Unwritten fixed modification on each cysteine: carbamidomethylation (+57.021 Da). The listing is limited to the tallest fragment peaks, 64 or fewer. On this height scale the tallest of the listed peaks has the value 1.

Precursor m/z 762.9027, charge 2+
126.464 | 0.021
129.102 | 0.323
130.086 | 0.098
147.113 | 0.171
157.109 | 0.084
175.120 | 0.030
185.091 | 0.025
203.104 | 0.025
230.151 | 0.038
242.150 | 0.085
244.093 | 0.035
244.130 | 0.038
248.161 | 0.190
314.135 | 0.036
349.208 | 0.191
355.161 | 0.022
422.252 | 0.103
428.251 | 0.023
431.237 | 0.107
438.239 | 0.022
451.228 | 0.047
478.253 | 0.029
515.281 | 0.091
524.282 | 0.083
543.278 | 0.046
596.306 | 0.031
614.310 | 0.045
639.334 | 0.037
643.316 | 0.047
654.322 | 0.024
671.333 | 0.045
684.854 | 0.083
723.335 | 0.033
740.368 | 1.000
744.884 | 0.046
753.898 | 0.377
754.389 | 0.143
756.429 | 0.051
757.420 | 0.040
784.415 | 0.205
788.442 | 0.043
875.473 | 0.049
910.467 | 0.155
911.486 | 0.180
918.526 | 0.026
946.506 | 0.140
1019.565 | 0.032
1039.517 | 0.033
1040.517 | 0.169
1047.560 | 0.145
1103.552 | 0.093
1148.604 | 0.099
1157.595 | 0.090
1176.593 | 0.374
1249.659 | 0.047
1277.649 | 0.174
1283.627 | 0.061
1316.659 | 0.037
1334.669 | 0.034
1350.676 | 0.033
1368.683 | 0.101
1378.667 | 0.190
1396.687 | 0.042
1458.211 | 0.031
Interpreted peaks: 129.102 -> y(1)-H2O | 130.086 -> y(1)-NH3 | 147.113 -> y(1) | 185.091 -> int TT-H2O | 203.104 -> int TT | 230.151 -> y(2)-H2O | 248.161 -> y(2) | 349.208 -> y(3) | 422.252 -> b(4) | 438.239 -> b(9)²⁺ | 478.253 -> y(4) | 515.281 -> b(11)-H2O²⁺ | 524.282 -> b(11)²⁺ | 543.278 -> y(11)-H2O²⁺ | 639.334 -> b(13)²⁺ | 684.854 -> y(14)²⁺ | 753.898 -> precursor-H2O²⁺ | 754.389 -> precursor-NH3²⁺ | 788.442 -> b(8) | 875.473 -> b(9) | 946.506 -> b(10) | 1019.565 -> a(11) | 1047.560 -> b(11) | 1103.552 -> y(11) | 1148.604 -> a(12) | 1176.593 -> b(12) | 1249.659 -> a(13) | 1277.649 -> b(13)
Best match: RPPAPPTASATETTK (confidence 99%)
Calculated monoisotopic mass: 1523.7944 Da | Precursor error: -2.3 ppm | Intensity explained: 50% | Bonds covered: 9 of 14 | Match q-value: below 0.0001 | Species: Sordaria macrospora | Order taken from the database: P2-A4, P5-A8

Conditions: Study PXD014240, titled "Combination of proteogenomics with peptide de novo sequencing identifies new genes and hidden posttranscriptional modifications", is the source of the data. Taxon: Sordaria macrospora. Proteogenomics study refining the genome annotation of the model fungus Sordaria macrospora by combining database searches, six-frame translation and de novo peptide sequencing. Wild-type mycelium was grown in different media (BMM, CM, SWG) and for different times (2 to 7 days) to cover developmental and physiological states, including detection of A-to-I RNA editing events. The sample: strain: R19027 (wild type); genotype: wild type; genome: PRJNA391581; material: mycelium; time: 7 days; medium: BMM liquid medium; method: trypsin digestion, pH 8. Proteolysis: trypsin.